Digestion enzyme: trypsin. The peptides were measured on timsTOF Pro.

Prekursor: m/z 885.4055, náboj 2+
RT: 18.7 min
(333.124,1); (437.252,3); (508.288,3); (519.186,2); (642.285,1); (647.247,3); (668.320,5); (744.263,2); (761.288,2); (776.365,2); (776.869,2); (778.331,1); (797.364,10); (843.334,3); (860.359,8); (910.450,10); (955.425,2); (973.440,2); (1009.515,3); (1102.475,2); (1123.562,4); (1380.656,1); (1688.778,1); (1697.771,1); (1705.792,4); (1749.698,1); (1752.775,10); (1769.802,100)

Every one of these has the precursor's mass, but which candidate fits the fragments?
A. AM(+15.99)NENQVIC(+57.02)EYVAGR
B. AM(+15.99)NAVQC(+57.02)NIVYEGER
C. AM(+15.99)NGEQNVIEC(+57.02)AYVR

Option C: AM(+15.99)NGEQNVIEC(+57.02)AYVR.

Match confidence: very high, 99%
Peak labels: 333.124 [b_3]; 437.252 [y_3]; 508.288 [y_4]; 519.186 [b_5]; 647.247 [b_6]; 668.320 [y_5]; 744.263 [b_7-NH3]; 761.288 [b_7]; 776.365 [y_13++]; 776.869 [y_13++ isotope]; 797.364 [y_6]; 843.334 [b_8-NH3]; 860.359 [b_8]; 910.450 [y_7]; 955.425 [b_9-H2O]; 973.440 [b_9]; 1009.515 [y_8]; 1102.475 [b_10]; 1123.562 [y_9]; 1380.656 [y_11]; 1769.802 [parent]